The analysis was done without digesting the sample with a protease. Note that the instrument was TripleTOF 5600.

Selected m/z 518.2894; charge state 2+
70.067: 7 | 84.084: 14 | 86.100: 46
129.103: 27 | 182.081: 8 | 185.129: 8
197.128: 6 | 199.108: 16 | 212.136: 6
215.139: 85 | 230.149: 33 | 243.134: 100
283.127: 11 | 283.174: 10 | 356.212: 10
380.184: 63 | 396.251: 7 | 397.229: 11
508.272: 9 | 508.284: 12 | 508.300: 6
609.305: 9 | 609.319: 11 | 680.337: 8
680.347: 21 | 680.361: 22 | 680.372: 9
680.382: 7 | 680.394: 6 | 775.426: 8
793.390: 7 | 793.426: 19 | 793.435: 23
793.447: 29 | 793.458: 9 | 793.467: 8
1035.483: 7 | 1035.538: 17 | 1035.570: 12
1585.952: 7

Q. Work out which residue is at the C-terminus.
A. Tyrosine, written Y.

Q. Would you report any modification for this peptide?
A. Modifications to report: none.

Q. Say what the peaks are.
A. 182.081 [y1 +Y]; 283.127 [y2 +T]; 380.184 [y3 +P]; 508.272 [y4 +K]; 609.319 [y5 +T]; 680.361 [y6 +A]; 793.447 [y7 +I]; 397.229 [y7++]; 243.134 [b2 +LE]; 356.212 [b3 +I]; 775.426 [y7-H2O]; 215.139 [a2]; 1035.570 [prec]; 185.129 [internal IA]; 199.108 [internal PT]; 230.149 [internal TK]; 70.067 [imm P]

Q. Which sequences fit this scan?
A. LEIATKPTY
Certainty: 99%

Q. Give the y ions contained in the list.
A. y1, y2, y3, y4, y5, y6 and y7.